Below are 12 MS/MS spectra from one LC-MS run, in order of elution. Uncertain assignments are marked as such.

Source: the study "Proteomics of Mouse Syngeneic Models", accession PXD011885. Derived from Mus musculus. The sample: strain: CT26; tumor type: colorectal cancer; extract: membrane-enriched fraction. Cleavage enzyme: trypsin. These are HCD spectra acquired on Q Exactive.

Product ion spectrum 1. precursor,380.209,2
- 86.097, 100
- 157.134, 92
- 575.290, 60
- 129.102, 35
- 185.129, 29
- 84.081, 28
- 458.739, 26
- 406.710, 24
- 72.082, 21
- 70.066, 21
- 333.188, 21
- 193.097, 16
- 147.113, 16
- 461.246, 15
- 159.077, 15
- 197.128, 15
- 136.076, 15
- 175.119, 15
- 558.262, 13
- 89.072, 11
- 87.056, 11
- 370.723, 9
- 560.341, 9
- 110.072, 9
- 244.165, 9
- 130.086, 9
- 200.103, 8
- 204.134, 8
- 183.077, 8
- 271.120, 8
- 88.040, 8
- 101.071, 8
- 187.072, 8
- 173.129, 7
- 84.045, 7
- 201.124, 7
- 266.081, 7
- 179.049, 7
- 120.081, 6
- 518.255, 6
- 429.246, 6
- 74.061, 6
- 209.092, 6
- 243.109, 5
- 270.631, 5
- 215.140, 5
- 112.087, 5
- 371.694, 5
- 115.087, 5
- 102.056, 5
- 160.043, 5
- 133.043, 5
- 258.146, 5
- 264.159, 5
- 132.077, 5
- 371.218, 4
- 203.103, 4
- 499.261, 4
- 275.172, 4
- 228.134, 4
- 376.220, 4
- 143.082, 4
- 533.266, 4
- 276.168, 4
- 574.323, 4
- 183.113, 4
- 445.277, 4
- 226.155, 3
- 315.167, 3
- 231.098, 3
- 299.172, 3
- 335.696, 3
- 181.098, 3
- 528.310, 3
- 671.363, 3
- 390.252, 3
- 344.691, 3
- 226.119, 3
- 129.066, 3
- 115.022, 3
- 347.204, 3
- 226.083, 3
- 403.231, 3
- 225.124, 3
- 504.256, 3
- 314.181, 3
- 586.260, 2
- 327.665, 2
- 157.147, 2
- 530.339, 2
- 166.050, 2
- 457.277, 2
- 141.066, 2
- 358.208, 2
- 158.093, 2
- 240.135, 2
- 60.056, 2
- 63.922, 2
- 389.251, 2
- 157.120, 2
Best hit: ALNQGTR, probability 0.99
Modifications: none
Calculated monoisotopic mass: 758.4035 Da
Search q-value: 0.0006
Species: Mus musculus
Fragment matches: 74.061 -> imm T; 84.045 -> imm Q-NH3; 86.097 -> imm L/I; 87.056 -> imm N; 101.071 -> imm Q; 112.087 -> imm R-NH3; 157.134 -> a2; 158.093 -> y1-NH3; 175.119 -> y1; 185.129 -> b2; 276.168 -> y2; 299.172 -> b3; 333.188 -> y3; 344.691 -> y6²⁺; 371.694 -> parent-NH3²⁺; 461.246 -> y4; 558.262 -> y5-NH3; 575.290 -> y5

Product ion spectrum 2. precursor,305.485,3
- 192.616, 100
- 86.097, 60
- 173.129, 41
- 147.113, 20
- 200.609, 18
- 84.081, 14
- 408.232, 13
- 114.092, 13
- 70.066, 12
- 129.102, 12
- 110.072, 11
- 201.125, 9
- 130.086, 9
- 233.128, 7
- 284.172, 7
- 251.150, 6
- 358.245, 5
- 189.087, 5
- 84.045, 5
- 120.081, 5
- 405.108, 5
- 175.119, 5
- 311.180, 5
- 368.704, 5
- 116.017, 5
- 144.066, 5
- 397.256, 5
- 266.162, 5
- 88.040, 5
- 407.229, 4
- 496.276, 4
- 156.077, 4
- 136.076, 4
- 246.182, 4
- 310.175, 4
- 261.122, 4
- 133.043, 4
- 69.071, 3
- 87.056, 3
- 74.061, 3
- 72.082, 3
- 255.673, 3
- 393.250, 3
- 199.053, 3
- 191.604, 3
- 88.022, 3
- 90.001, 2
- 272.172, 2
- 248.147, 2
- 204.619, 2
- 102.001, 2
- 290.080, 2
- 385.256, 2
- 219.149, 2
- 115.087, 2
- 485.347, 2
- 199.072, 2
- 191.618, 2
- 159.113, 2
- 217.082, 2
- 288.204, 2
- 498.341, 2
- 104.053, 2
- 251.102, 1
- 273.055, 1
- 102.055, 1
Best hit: C(cam)EDILHK, probability 0.99
Modifications: carbamidomethylation on C1
Calculated monoisotopic mass: 913.4328 Da
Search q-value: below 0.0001
Species: Mus musculus
Fragment matches: 74.061 -> y1²⁺; 84.045 -> imm E-H2O; 84.081 -> imm K-NH3; 86.097 -> imm L/I; 88.040 -> imm D; 102.055 -> imm E; 110.072 -> imm H; 129.102 -> y1-H2O; 130.086 -> y1-NH3; 133.043 -> a1; 147.113 -> y1; 255.673 -> y4²⁺; 266.162 -> y2-H2O; 284.172 -> y2; 290.080 -> b2; 368.704 -> y6-H2O²⁺; 397.256 -> y3; 405.108 -> b3

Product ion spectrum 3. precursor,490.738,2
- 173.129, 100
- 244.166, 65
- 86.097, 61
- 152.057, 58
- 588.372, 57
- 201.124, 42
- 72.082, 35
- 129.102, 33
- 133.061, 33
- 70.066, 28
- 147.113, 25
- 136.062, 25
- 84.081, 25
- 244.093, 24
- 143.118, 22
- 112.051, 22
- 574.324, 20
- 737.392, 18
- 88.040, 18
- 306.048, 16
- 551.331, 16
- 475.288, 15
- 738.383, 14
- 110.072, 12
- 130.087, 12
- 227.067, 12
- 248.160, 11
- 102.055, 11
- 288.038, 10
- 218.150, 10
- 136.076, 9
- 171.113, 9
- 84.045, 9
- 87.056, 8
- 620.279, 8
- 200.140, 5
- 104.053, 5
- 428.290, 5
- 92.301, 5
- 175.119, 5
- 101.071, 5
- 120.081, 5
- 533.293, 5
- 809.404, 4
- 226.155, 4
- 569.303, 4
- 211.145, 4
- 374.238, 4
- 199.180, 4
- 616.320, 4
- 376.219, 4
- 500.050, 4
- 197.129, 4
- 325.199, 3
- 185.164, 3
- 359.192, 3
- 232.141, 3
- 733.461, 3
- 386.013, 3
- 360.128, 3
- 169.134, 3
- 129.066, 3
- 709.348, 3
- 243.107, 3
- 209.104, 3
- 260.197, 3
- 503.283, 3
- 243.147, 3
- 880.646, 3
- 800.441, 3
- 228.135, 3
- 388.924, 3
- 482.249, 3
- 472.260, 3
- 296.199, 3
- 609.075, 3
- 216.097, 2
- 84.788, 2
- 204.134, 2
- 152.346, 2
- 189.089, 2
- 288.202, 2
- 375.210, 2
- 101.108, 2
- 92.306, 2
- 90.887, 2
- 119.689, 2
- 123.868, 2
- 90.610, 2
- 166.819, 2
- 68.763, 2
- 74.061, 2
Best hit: DQYAENLK, probability 0.99
Modifications: none
Calculated monoisotopic mass: 979.4611 Da
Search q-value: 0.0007
Species: Mus musculus
Fragment matches: 84.045 -> imm E-H2O; 84.081 -> imm K-NH3; 86.097 -> imm L/I; 87.056 -> imm N; 88.040 -> a1; 101.071 -> imm Q; 101.108 -> imm K; 102.055 -> imm E; 129.102 -> y1-H2O; 130.087 -> y1-NH3; 136.076 -> imm Y; 147.113 -> y1; 216.097 -> a2; 227.067 -> b2-NH3; 244.093 -> b2; 260.197 -> y2; 374.238 -> y3; 503.283 -> y4; 574.324 -> y5; 737.392 -> y6

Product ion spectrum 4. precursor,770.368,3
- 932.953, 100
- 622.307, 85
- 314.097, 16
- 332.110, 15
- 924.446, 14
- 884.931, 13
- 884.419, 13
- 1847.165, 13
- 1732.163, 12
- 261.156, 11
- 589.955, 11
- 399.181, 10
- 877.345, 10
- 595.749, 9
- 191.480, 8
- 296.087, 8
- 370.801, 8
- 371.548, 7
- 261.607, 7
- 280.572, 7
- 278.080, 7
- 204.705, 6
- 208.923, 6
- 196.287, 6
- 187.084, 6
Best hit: EDSLPPEEAREPSGESPIQNK, probability 0.60
Fragment matches: 261.156 -> y2; 314.097 -> b3-H2O; 332.110 -> b3; 884.419 -> y16²⁺; 924.446 -> y17-NH3²⁺; 932.953 -> y17²⁺

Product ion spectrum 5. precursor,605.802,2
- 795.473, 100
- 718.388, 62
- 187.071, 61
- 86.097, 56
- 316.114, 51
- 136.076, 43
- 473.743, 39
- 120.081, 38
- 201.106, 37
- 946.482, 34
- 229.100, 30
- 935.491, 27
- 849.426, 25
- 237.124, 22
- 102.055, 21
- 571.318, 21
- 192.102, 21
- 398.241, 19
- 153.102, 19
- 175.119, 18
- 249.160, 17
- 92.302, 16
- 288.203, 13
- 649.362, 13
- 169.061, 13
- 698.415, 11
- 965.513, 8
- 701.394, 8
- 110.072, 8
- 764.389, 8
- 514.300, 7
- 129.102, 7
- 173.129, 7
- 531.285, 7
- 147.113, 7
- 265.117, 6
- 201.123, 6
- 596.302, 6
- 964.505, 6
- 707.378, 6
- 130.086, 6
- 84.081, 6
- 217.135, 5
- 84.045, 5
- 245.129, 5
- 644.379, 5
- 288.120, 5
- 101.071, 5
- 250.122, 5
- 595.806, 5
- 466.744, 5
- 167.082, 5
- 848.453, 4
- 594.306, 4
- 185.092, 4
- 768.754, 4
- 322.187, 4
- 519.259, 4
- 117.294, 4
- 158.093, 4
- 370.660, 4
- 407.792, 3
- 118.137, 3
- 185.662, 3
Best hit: YTPMFGPEIR, probability 0.99
Modifications: none
Calculated monoisotopic mass: 1209.5852 Da
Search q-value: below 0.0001
Species: Mus musculus
Fragment matches: 84.045 -> imm E-H2O; 86.097 -> imm L/I; 102.055 -> imm E; 120.081 -> imm F; 136.076 -> imm Y; 158.093 -> y1-NH3; 175.119 -> y1; 237.124 -> a2; 265.117 -> b2; 288.203 -> y2; 473.743 -> y8²⁺; 514.300 -> y4; 571.318 -> y5; 718.388 -> y6; 849.426 -> y7; 946.482 -> y8

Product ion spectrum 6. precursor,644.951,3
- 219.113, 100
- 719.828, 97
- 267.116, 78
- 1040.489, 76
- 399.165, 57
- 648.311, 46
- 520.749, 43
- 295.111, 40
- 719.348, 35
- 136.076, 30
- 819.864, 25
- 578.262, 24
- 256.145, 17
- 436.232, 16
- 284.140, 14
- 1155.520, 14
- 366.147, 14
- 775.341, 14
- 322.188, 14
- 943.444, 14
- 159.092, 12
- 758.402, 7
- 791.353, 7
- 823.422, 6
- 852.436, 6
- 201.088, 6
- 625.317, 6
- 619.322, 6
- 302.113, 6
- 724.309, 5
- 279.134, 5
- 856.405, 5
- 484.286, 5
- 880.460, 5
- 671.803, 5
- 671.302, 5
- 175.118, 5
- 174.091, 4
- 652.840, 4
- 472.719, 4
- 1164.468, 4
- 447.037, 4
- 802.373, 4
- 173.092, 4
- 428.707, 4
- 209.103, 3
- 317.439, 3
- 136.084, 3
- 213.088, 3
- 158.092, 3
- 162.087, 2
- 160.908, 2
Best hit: YMAEPWDPSHAPDNFR, probability 0.99
Modifications: none
Calculated monoisotopic mass: 1931.8261 Da
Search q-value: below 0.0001
Species: Mus musculus
Fragment matches: 136.076 -> imm Y; 158.092 -> y1-NH3; 159.092 -> imm W; 173.092 -> internal AE-CO; 175.118 -> y1; 201.088 -> internal AE; 209.103 -> internal HA; 213.088 -> internal DP; 256.145 -> internal PW-CO; 267.116 -> a2; 284.140 -> internal PW; 295.111 -> b2; 302.113 -> internal WD; 322.188 -> y2; 366.147 -> b3; 399.165 -> internal PWD; 428.707 -> y7²⁺; 436.232 -> y3; 520.749 -> y9²⁺; 578.262 -> y10²⁺; 648.311 -> y5; 671.302 -> y11²⁺; 671.803 -> y11²⁺+i; 719.348 -> y6; 719.828 -> y12²⁺; 775.341 -> y13-H2O²⁺; 819.864 -> y14²⁺; 856.405 -> y7; 943.444 -> y8; 1040.489 -> y9; 1155.520 -> y10

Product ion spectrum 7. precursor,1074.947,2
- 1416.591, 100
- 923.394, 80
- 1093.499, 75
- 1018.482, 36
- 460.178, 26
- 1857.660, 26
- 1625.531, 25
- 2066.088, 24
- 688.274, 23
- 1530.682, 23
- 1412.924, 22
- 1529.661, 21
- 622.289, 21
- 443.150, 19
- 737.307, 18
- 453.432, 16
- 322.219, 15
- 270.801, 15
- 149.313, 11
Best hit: SSGNNC(cam)IC(cam)YGIWDDTGAMK, probability 0.90
Modifications: carbamidomethylation on C6 and carbamidomethylation on C8
Calculated monoisotopic mass: 2147.8711 Da
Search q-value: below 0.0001
Species: Mus musculus
Fragment matches: 443.150 -> b5-NH3; 460.178 -> b5; 622.289 -> y6; 737.307 -> y7; 923.394 -> y8; 1093.499 -> y10; 1416.591 -> y12; 1529.661 -> y13

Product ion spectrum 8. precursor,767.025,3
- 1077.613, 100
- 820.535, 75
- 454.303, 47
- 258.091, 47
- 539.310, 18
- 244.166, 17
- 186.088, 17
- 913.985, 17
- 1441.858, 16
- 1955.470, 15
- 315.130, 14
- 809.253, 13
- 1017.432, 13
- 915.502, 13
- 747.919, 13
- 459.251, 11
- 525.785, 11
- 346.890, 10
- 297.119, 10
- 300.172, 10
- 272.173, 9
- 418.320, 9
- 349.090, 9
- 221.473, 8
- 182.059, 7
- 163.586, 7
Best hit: EC(cam)MC(cam)EVEGQVPC(cam)PGLVPLPK, probability 0.90
Modifications: carbamidomethylation on C2, carbamidomethylation on C4 and carbamidomethylation on C12
Calculated monoisotopic mass: 2298.0517 Da
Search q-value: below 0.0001
Species: Mus musculus
Fragment matches: 186.088 -> internal GQ; 244.166 -> y2; 258.091 -> internal PC(cam); 297.119 -> internal EGQ-H2O; 315.130 -> internal EGQ; 454.303 -> y4; 539.310 -> y10²⁺; 820.535 -> y8; 1077.613 -> y10

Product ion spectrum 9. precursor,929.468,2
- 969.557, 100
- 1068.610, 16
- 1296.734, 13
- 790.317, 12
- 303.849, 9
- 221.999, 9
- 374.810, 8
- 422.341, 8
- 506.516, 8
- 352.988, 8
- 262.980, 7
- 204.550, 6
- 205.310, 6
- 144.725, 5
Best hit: EDTSEEVVPVLVNNWK, probability 0.60
Fragment matches: 790.317 -> b7; 969.557 -> y8; 1068.610 -> y9; 1296.734 -> y11

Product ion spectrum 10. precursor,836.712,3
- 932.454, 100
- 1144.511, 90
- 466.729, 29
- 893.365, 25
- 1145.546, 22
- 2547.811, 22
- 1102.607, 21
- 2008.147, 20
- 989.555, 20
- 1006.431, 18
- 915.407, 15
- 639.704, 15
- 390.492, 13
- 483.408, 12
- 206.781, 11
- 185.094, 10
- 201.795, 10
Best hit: C(cam)WGVDFQLGSDVPDPGMVNEGTK, probability 0.60
Fragment matches: 466.729 -> y9²⁺; 893.365 -> b7; 915.407 -> y9-NH3; 932.454 -> y9; 1006.431 -> b8; 1144.511 -> y11

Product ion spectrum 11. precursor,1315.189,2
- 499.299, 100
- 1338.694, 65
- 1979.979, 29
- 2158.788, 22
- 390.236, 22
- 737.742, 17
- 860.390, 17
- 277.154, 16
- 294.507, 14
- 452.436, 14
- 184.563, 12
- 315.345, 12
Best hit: LYILFPLDC(cam)GVPDNLSVVDPNIR, probability 0.60
Fragment matches: 277.154 -> b2; 390.236 -> b3; 499.299 -> y4; 1338.694 -> y12; 1979.979 -> y18

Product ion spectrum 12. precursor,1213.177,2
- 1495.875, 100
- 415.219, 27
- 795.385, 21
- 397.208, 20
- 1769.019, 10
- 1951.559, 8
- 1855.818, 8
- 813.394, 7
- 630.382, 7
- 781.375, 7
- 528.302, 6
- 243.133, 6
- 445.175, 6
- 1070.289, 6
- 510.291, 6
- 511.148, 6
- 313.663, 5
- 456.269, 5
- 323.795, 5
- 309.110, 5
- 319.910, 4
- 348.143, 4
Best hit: EITAIESSVPVQLLESVLQELK, probability 0.90
Modifications: none
Calculated monoisotopic mass: 2424.3363 Da
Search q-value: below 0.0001
Species: Mus musculus
Fragment matches: 243.133 -> b2; 397.208 -> b4-H2O; 415.219 -> b4; 510.291 -> b5-H2O; 528.302 -> b5; 630.382 -> y5; 813.394 -> b8-H2O; 1495.875 -> y13; 1769.019 -> y16